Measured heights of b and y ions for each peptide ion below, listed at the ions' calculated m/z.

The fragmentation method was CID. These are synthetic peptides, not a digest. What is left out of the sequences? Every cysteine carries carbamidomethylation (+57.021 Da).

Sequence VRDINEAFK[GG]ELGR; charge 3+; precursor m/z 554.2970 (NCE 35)
173.116 , 0.050 = y3++
175.119 , 0.150 = y1
186.106 , 0.030 = b3++
232.140 , 0.300 = y2
237.637 , 0.010 = y4++
242.648 , 0.070 = b4++
256.177 , 0.040 = b2
299.669 , 0.070 = b5++
345.224 , 0.450 = y3
358.706 , 0.360 = y5++
364.190 , 0.140 = b6++
371.204 , 0.110 = b3
399.709 , 0.100 = b7++
432.240 , 0.780 = y6++
467.759 , 0.540 = y7++
473.243 , 0.160 = b8++
474.267 , 1.000 = y4
484.288 , 0.200 = b4
532.280 , 0.300 = y8++
589.302 , 0.080 = y9++
594.312 , 0.310 = b9++
598.331 , 0.230 = b5
645.844 , 0.130 = y10++
658.833 , 0.230 = b10++
703.357 , 0.160 = y11++
715.375 , 0.170 = b11++
716.405 , 0.810 = y5
727.373 , 0.530 = b6
743.886 , 0.120 = b12++
781.408 , 0.080 = y12++
798.410 , 0.700 = b7
863.473 , 0.460 = y6
934.510 , 0.290 = y7
945.479 , 0.380 = b8
1063.553 , 0.010 = y8

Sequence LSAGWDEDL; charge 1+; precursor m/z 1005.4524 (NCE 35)
376.171 , 0.010 = y3
491.198 , 0.020 = y4
515.261 , 0.190 = b5
630.288 , 0.200 = b6
677.278 , 0.090 = y5
734.299 , 0.170 = y6
759.331 , 0.260 = b7
805.336 , 0.610 = y7
874.358 , 1.000 = b8
892.368 , 0.100 = y8

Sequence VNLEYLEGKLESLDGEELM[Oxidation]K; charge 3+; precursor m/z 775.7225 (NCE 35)
294.148 , 0.050 = y2
327.203 , 0.060 = b3
407.232 , 0.050 = y3
419.187 , 0.020 = y7++
456.245 , 0.100 = b4
475.729 , 0.050 = y8++
519.245 , 0.050 = y9++
523.779 , 0.030 = b9++
536.275 , 0.140 = y4
580.322 , 0.050 = b10++
583.766 , 0.040 = y10++
619.309 , 0.100 = b5
640.308 , 0.060 = y11++
644.843 , 0.100 = b11++
665.317 , 0.120 = y5
688.359 , 0.200 = b12++
704.355 , 0.130 = y12++
722.339 , 0.700 = y6
732.393 , 0.360 = b6
744.901 , 0.200 = b13++
797.387 , 0.280 = y14++
802.414 , 0.510 = b14++
830.925 , 0.040 = b15++
837.366 , 0.930 = y7
853.930 , 0.270 = y15++
861.435 , 0.170 = b7
895.446 , 0.160 = b16++
918.457 , 0.040 = b8
935.461 , 0.820 = y16++
950.450 , 0.180 = y8
959.968 , 0.130 = b17++
999.982 , 0.650 = y17++
1016.510 , 0.120 = b18++
1037.482 , 0.270 = y9
1046.552 , 0.090 = b9
1056.525 , 1.000 = y18++
1090.027 , 0.370 = b19++
1113.546 , 0.120 = y19++
1159.636 , 0.080 = b10
1166.525 , 0.060 = y10
1279.609 , 0.020 = y11
1288.678 , 0.120 = b11
1375.710 , 0.040 = b12
1488.794 , 0.010 = b13

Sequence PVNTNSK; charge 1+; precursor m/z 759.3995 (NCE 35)
234.145 , 0.020 = y2
311.171 , 0.230 = b3
348.188 , 0.170 = y3
412.219 , 0.240 = b4
449.235 , 0.530 = y4
526.262 , 0.370 = b5
563.278 , 1.000 = y5
613.294 , 0.500 = b6
662.347 , 0.130 = y6

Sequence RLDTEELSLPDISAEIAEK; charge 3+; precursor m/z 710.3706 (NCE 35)
243.637 , 0.020 = b4++
276.155 , 0.020 = y2
347.193 , 0.040 = y3
372.680 , 0.010 = b6++
429.222 , 0.040 = b7++
430.740 , 0.010 = y8++
460.277 , 0.040 = y4
472.738 , 0.080 = b8++
529.280 , 0.090 = b9++
536.780 , 0.720 = y10++
577.806 , 0.020 = b10++
589.319 , 0.130 = y5
593.322 , 0.080 = y11++
615.310 , 0.030 = b5
635.320 , 0.050 = b11++
636.838 , 0.070 = y12++
660.356 , 0.110 = y6
691.862 , 0.190 = b12++
693.380 , 0.100 = y13++
735.378 , 0.070 = b13++
744.352 , 0.060 = b6
747.388 , 0.170 = y7
757.901 , 0.010 = y14++
770.896 , 0.030 = b14++
835.418 , 0.070 = b15++
857.436 , 0.070 = b7
860.472 , 0.050 = y8
872.946 , 0.010 = y16++
891.960 , 0.120 = b16++
927.478 , 0.240 = b17++
930.460 , 0.010 = y17++
944.468 , 0.130 = b8
975.499 , 0.030 = y9
992.000 , 0.120 = b18++
1057.552 , 0.410 = b9
1072.552 , 1.000 = y10
1185.636 , 0.020 = y11
1272.668 , 0.020 = y12

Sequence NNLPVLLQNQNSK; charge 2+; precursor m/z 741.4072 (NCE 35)
229.093 , 0.080 = b2
234.145 , 0.010 = y2
342.177 , 0.310 = b3
348.188 , 0.020 = y3
439.230 , 0.020 = b4
472.762 , 0.020 = y8++
476.246 , 0.020 = y4
538.298 , 0.050 = b5
570.822 , 0.140 = y10++
590.289 , 0.150 = y5
627.364 , 0.170 = y11++
651.382 , 0.100 = b6
684.386 , 0.050 = y12++
718.348 , 0.280 = y6
764.466 , 0.100 = b7
831.432 , 0.190 = y7
892.525 , 0.080 = b8
944.516 , 0.200 = y8
1006.568 , 0.020 = b9
1043.584 , 0.020 = y9
1134.627 , 0.030 = b10
1140.637 , 1.000 = y10
1248.670 , 0.030 = b11
1253.721 , 0.050 = y11
1335.702 , 0.040 = b12

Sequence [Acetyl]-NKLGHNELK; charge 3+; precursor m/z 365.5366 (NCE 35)
130.602 , 0.170 = y2++
147.113 , 0.200 = y1
195.123 , 0.040 = y3++
199.624 , 0.100 = b3++
228.134 , 0.020 = b4++
252.145 , 0.060 = y4++
260.197 , 0.840 = y2
285.156 , 0.060 = b2
296.664 , 0.300 = b5++
320.674 , 0.270 = y5++
349.185 , 0.370 = y6++
353.685 , 0.620 = b6++
389.239 , 0.110 = y3
398.240 , 0.140 = b3
405.727 , 0.610 = y7++
418.206 , 1.000 = b7++
455.261 , 0.120 = b4
469.775 , 0.970 = y8++
474.749 , 0.200 = b8++
503.282 , 0.450 = y4
592.320 , 0.050 = b5
640.341 , 0.020 = y5
697.363 , 0.050 = y6
706.363 , 0.010 = b6
810.447 , 0.040 = y7
835.406 , 0.020 = b7

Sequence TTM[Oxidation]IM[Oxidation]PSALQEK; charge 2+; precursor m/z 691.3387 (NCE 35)
276.155 , 0.020 = y2
350.138 , 0.050 = b3
386.714 , 0.020 = y7++
404.214 , 0.040 = y3
463.222 , 0.090 = b4
517.298 , 0.070 = y4
588.335 , 0.030 = y5
590.291 , 0.360 = y10++
610.258 , 0.410 = b5
640.815 , 0.040 = y11++
675.367 , 0.020 = y6
772.420 , 1.000 = y7
794.342 , 0.010 = b7
865.379 , 0.030 = b8
919.455 , 0.340 = y8
978.463 , 0.040 = b9
1032.539 , 0.220 = y9
1106.522 , 0.050 = b10
1179.575 , 0.040 = y10
1235.565 , 0.040 = b11

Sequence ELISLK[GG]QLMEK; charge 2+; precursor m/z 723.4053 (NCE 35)
243.134 , 0.150 = b2
276.155 , 0.120 = y2
356.218 , 0.080 = b3
407.196 , 0.480 = y3
443.250 , 0.150 = b4
445.742 , 0.060 = y6++
502.284 , 0.080 = y7++
520.280 , 0.300 = y4
545.800 , 0.550 = y8++
556.334 , 0.080 = b5
602.342 , 0.860 = y9++
648.339 , 0.480 = y5
650.352 , 0.020 = b10++
658.884 , 0.100 = y10++
798.472 , 0.140 = b6
890.476 , 0.710 = y6
926.531 , 0.060 = b7
1003.560 , 0.220 = y7
1039.615 , 0.190 = b8
1090.593 , 1.000 = y8
1170.655 , 0.170 = b9
1203.677 , 0.100 = y9
1299.698 , 0.150 = b10